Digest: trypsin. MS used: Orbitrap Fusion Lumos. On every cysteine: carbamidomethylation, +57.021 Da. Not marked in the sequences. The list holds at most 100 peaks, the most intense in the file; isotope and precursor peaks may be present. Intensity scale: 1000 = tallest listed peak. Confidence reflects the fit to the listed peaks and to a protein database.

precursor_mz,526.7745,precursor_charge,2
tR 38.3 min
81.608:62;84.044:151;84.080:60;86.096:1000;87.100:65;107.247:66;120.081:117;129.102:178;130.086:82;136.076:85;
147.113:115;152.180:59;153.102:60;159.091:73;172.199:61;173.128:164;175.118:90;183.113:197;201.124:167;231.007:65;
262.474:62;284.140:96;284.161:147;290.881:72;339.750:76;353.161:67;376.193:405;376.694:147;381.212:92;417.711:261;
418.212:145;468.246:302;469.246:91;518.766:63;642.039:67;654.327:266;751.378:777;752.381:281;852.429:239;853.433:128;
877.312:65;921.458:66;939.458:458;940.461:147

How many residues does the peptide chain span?
Residue count: 9.

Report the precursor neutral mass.
Neutral mass = 2 × (m/z − 1.00728) = 1051.534 Da.

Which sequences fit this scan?
* ISTPWSSFK (99%)

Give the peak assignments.
86.096 -> Imm-L/I | 751.378 -> y6 | 939.458 -> y8 | 376.193 -> y6(2+) | 468.246 -> y4 | 752.381 -> y6 13C | 654.327 -> y5 | 417.711 -> y7-H2O(2+) | 852.429 -> y7 | 183.113 -> b2-H2O | 129.102 -> y1-H2O | 201.124 -> b2 | 173.128 -> a2 | 376.694 -> y6(2+) 13C | 284.161 -> b3-H2O | 940.461 -> y8 13C | 418.212 -> y7-H2O(2+) 13C | 853.433 -> y7 13C | 120.081 -> Imm-F | 147.113 -> y1 | 284.140 -> internal PW | 381.212 -> y3 | 469.246 -> y4 13C | 130.086 -> y1-NH3 | 159.091 -> Imm-W | 87.100 -> Imm-L/I 13C | 84.080 -> Imm-K-NH3

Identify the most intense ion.
m/z 86.096 is due to Imm-L/I, that is, the immonium ion of leucine or isoleucine.

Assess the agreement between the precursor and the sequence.
Computed m/z 526.7742, giving +0.6 ppm error.

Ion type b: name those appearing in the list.
b2.